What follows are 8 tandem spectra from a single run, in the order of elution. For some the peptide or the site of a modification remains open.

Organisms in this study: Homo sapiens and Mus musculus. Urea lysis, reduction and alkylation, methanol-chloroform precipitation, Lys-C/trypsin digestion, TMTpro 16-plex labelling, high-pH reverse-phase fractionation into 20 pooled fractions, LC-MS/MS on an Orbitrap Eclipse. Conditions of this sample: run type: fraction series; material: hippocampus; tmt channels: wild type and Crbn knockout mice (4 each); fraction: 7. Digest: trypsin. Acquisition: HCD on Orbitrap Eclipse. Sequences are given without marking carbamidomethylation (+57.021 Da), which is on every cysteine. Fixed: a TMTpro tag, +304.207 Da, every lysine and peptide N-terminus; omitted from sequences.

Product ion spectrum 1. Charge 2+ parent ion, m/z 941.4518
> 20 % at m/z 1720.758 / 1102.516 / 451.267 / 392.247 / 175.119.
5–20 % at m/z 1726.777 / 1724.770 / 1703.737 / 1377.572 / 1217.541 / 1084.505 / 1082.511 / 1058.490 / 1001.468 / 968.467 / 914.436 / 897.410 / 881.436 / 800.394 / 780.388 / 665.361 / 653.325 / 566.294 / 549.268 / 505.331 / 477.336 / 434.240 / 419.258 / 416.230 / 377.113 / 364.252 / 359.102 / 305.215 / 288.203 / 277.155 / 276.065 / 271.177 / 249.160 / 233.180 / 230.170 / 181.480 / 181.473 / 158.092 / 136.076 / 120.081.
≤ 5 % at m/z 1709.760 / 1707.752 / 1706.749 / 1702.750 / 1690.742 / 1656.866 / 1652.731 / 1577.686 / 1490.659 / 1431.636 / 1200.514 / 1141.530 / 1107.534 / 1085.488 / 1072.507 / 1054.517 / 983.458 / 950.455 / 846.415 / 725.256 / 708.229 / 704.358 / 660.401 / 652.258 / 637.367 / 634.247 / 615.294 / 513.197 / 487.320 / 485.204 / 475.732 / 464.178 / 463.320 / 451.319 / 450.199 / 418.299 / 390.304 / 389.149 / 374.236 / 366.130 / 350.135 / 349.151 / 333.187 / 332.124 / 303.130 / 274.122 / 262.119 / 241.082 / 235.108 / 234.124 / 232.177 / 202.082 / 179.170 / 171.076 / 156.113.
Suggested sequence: SICDTSNFSDYIR, probability 99%
Precursor mass error: -0.5 ppm | Observed mass: 1880.889 Da
Peak identities: Imm-F 120.081, Imm-Y 136.076, y1-NH3 158.092, y1 175.119, internal-SN 202.082, internal-NF-CO 234.124, internal-FS 235.108, internal-YI-CO 249.160, internal-NF 262.119, y2-NH3 271.177, internal-IC 274.122, internal-CD 276.065, internal-YI 277.155, y2 288.203, internal-TSN 303.130, whole tag 305.215, internal-FSD-H2O 332.124, internal-SNF 349.151, internal-FSD 350.135, internal-CDT-H2O 359.102, a1 364.252, internal-SDY 366.130, internal-CDT 377.113, internal-ICD 389.149, b1 392.247, y3-NH3 434.240, internal-TSNF 450.199, y3 451.267, internal-NFSD 464.178, a2 477.336, b2-H2O 487.320, b2 505.331, internal-FSDY 513.197, y4-NH3 549.268, y4 566.294, a3 637.367, y5 653.325, b3 665.361, b4 780.388, y6 800.394, b5 881.436, y7-NH3 897.410, y7 914.436, b6-H2O 950.455, b6 968.467, y8-H2O 983.458, y8 1001.468, a7 1054.517, b7 1082.511, y9-H2O 1084.505, y9-NH3 1085.488, y9 1102.516, y10-NH3 1200.514, y10 1217.541, y11 1377.572, b10 1431.636, y12 1490.659, b11-NH3 1577.686

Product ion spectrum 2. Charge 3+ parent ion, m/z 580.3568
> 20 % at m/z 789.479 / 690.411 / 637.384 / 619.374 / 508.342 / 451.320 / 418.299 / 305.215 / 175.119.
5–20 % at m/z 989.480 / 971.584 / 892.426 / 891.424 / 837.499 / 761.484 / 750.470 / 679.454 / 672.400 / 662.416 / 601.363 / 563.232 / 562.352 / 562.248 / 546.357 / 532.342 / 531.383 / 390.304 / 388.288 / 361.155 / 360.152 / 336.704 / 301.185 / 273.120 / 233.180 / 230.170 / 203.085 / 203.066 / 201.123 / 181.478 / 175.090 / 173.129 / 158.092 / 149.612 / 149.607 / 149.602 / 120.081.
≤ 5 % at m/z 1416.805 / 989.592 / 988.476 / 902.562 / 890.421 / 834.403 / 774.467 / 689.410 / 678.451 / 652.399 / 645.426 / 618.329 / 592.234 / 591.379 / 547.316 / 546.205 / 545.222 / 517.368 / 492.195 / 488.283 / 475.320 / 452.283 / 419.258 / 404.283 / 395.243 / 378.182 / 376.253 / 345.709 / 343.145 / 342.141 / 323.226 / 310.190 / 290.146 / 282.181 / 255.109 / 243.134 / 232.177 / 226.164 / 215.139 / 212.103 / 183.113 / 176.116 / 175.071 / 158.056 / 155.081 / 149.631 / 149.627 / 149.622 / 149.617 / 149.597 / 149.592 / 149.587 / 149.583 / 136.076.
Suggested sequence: LGGSAVISLEGK, probability 99%
Precursor mass error: -0.0 ppm | Observed mass: 1738.049 Da
Peak identities: internal-IS-CO 173.129, internal-IS-H2O 183.113, internal-IS 201.123, internal-LE-CO 215.139, y1^2+ 226.164, internal-LE 243.134, internal-GGSA 273.120, whole tag 305.215, y3-H2O^2+ 310.190, a1 390.304, b1 418.299, y5^2+ 419.258, y1 451.320, b2 475.320, y2 508.342, b3 532.342, a4 591.379, b4-H2O 601.363, b4 619.374, y3 637.384, a5 662.416, b5-H2O 672.400, b5 690.411, y4 750.470, a6 761.484, b6 789.479, y5 837.499, b7 902.562, b8-H2O 971.584, b8 989.592

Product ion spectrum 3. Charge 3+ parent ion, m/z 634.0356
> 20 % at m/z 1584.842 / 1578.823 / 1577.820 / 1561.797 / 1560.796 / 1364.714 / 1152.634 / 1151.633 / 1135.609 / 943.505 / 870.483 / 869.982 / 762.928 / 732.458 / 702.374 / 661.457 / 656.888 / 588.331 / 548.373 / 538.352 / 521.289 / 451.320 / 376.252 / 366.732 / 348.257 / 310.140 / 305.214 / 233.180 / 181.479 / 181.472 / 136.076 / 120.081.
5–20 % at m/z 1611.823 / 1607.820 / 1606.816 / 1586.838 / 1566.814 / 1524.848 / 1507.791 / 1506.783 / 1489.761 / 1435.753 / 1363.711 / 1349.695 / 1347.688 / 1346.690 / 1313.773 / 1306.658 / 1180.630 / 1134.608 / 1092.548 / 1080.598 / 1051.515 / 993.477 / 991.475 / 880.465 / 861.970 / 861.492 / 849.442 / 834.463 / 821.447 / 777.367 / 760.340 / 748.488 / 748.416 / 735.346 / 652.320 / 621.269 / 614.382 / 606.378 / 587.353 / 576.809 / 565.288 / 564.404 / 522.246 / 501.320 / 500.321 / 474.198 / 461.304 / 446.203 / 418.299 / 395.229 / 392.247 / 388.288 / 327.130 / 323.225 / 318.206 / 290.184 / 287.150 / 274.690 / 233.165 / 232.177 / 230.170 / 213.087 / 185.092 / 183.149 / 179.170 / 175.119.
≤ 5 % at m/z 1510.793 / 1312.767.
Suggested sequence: APN(deam)GGFFRSPIK, probability 99%
Precursor mass error: -0.7 ppm | Observed mass: 1899.085 Da
Peak identities: Imm-F 120.081, whole tag 305.214, internal-PN(deam)GG 327.130, a1 348.257, b1 376.252, y1 451.320, internal-PN(deam)GGF 474.198, y2 564.404, b8^2+ 576.809, b3 588.331, internal-PN(deam)GGFF 621.269, y9^2+ 656.888, y3 661.457, b5 702.374, y4 748.488, y11^2+ 762.928, a6 821.447, b6 849.442, b8-H2O 1134.608, b8-H2O isotope 1135.609, y9 1312.767, y9 isotope 1313.773, y11 1524.848

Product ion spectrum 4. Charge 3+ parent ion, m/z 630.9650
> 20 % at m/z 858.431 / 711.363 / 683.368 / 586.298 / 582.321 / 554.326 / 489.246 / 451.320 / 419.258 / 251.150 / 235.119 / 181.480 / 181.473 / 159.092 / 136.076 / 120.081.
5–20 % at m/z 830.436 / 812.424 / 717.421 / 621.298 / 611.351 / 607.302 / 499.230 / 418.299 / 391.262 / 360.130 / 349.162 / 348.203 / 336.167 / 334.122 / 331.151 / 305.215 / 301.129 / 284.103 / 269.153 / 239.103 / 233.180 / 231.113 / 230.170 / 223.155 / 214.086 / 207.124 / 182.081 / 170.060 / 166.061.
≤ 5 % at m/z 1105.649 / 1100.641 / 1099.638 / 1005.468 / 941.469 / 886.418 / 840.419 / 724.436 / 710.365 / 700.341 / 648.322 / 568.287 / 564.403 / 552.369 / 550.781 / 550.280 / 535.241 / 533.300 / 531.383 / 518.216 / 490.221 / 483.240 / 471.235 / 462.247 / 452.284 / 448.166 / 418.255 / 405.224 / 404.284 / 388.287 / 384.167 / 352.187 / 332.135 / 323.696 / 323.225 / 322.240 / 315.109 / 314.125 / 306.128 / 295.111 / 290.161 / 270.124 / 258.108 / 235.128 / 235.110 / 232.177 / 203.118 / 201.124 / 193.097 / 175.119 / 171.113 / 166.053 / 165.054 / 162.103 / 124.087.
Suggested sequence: NYEFM(ox)WNPHLGY, probability 99%
Precursor mass error: +0.0 ppm | Protein: Creatine kinase B-type (Ckb, Q04447) | Protein positions: 268-279 | Observed mass: 1889.873 Da
Peak identities: Imm-F 120.081, Imm-Y 136.076, Imm-W 159.092, internal-LG 171.113, y1 182.081, internal-PH-CO 207.124, internal-HL-CO 223.155, internal-PH 235.119, y2 239.103, internal-HL 251.150, internal-FM(ox) 295.111, internal-WN 301.129, whole tag 305.215, internal-M(ox)W-CO 306.128, internal-M(ox)W 334.122, internal-PHL 348.203, internal-NPH 349.162, y3 352.187, a1 391.262, internal-PHLG 405.224, b1 419.258, internal-M(ox)WN 448.166, internal-NPHL 462.247, y4-H2O 471.235, y4 489.246, internal-WNPH 535.241, a2 554.326, b2 582.321, y5 586.298, a3 683.368, y6 700.341, b3 711.363, a4 830.436, b4-H2O 840.419, b4 858.431, y7 886.418, b5-CH4SO 941.469, b5 1005.468

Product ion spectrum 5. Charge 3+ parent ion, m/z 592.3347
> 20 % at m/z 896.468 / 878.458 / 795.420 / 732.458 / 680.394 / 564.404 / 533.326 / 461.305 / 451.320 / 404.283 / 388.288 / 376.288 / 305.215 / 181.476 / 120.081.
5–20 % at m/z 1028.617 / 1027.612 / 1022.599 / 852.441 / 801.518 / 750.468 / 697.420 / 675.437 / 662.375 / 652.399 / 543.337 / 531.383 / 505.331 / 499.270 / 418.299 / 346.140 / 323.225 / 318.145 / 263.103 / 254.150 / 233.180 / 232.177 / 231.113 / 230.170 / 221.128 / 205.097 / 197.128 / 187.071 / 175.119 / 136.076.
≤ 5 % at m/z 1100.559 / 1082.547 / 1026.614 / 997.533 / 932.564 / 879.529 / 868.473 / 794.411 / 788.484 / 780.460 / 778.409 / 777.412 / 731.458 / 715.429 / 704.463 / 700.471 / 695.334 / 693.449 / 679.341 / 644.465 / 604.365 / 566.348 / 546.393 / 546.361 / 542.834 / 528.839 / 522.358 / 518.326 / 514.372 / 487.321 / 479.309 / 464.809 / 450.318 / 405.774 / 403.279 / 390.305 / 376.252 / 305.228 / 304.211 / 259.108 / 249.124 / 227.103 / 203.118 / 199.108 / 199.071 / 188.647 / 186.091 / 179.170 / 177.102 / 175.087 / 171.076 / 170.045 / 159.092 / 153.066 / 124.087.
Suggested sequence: VEFDTFGE(-h2o)LK, probability 75%; else none of these, probability 25%
Observed mass: 1773.982 Da
Peak identities: Imm-F 120.081, internal-FG-CO 177.102, internal-FG 205.097, internal-TF-CO 221.128, internal-TF-H2O 231.113, internal-TF 249.124, internal-FD 263.103, whole tag 305.215, a1 376.288, b1 404.283, y1 451.320, a2 505.331, b2 533.326, y2-H2O 546.393, y2 564.404, a3 652.399, y3 675.437, b3 680.394, y4-NH3 715.429, y4 732.458, b4-H2O 777.412, b4 795.420, a5 868.473, b5-H2O 878.458, y5 879.529, b5 896.468, b7-H2O 1082.547, b7 1100.559

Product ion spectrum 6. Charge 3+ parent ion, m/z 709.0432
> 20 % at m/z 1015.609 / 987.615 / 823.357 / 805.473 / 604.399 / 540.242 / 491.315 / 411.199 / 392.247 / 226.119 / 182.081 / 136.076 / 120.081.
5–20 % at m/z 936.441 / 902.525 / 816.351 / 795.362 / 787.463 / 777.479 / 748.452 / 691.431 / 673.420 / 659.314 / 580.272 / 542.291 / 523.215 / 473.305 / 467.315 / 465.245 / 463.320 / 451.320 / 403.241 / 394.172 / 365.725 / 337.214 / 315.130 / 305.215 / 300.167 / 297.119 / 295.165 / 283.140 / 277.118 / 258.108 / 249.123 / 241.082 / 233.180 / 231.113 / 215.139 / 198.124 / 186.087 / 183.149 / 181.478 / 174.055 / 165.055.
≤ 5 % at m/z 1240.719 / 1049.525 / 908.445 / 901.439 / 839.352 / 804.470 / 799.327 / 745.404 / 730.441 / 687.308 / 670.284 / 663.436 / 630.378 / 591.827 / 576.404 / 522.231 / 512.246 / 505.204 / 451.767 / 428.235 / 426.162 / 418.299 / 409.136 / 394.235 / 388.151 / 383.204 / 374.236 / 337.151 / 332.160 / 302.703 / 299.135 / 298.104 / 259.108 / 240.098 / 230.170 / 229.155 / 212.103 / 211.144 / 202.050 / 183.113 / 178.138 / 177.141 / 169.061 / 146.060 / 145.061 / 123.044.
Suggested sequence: SVLSGGPLPQGQEFELY, probability 99%
Precursor mass error: +0.7 ppm | Protein: Carbonic anhydrase-related protein (Ca8, P28651) | Protein positions: 98-114 | Observed mass: 2124.108 Da
Peak identities: Imm-F 120.081, Imm-Y 136.076, internal-SG 145.061, y1 182.081, internal-PL-CO 183.149, internal-QG 186.087, internal-PQ-CO 198.124, internal-PL 211.144, internal-GGP 212.103, internal-PQ 226.119, internal-QE-H2O 240.098, internal-EF-CO 249.123, internal-QE 258.108, internal-EF-H2O 259.108, internal-EF 277.118, internal-PQG 283.140, y2 295.165, internal-GQE-H2O 297.119, internal-SGGP 299.135, whole tag 305.215, internal-GQE 315.130, b1 392.247, internal-PQGQ 411.199, a2 463.320, b2-H2O 473.305, b2 491.315, internal-PQGQE 540.242, a3 576.404, b3 604.399, a4 663.436, b4-H2O 673.420, internal-PQGQEF 687.308, b4 691.431, b5-H2O 730.441, b5 748.452, a6 777.479, b6-H2O 787.463, b6 805.473, b7 902.525, a8 987.615, b8 1015.609, b10 1240.719

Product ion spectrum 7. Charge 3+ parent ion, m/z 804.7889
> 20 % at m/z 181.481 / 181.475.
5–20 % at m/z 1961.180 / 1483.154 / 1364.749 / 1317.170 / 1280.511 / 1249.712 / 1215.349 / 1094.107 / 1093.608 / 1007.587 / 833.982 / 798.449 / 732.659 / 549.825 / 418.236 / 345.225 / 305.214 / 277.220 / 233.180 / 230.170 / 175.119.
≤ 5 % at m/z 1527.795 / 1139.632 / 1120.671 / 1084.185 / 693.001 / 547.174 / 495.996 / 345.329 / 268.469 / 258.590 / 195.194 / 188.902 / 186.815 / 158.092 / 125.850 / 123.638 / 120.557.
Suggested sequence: M(ox)KYDEITATYLLLGR isolated at M+1, probability 99%
Observed mass: 2411.345 Da (M+1 peak)
Peak identities: y1-NH3 158.092, y1 175.119, whole tag 305.214, y3 345.225, prec-H2O^3+ 798.449, y9 1007.587, y10 1120.671, y11 1249.712, y12 1364.749, y13 1527.795

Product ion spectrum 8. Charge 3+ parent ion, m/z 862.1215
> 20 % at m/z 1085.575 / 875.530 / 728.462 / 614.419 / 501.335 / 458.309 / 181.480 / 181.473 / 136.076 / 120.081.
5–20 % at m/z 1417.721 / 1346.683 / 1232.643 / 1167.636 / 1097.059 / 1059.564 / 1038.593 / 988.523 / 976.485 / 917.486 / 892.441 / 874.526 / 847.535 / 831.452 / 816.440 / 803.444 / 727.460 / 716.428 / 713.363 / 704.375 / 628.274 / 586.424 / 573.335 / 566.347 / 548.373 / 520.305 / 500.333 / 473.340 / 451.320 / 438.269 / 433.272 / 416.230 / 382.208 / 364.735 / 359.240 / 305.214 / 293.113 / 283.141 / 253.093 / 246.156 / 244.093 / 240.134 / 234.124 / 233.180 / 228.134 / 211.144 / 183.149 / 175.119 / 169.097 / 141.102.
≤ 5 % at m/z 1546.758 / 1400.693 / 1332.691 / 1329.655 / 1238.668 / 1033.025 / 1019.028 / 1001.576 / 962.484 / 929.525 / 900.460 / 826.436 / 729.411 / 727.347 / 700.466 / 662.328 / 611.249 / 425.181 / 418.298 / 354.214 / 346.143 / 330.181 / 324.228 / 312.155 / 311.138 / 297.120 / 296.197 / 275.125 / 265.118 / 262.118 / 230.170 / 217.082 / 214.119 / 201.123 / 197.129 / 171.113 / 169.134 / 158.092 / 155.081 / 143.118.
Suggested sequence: PVLNFYEANFPANVMDVIAR, probability 99%
Precursor mass error: -2.1 ppm | Observed mass: 2583.343 Da
Peak identities: Imm-F 120.081, Imm-Y 136.076, internal-PA-CO 141.102, y1-NH3 158.092, internal-PA 169.097, y1 175.119, internal-NV 214.119, internal-LN 228.134, internal-NF-CO 234.124, y2 246.156, internal-NF 262.118, internal-YE-CO 265.118, internal-PAN 283.141, internal-YE 293.113, whole tag 305.214, internal-FY 311.138, internal-VMD 346.143, y3 359.240, internal-PANV 382.208, internal-NFY 425.181, y4 458.309, a2 473.340, b2 501.335, y5 573.335, a3 586.424, b3 614.419, internal-PANVMD 628.274, a4 700.466, y6 704.375, b4 728.462, y7 803.444, a5 847.535, b5 875.530, y8-NH3 900.460, y8 917.486, y9 988.523, b6 1038.593, y10 1085.575, b7 1167.636, y11 1232.643, b8 1238.668, y12-NH3 1329.655, y12 1346.683, y13-NH3 1400.693, y13 1417.721, y14 1546.758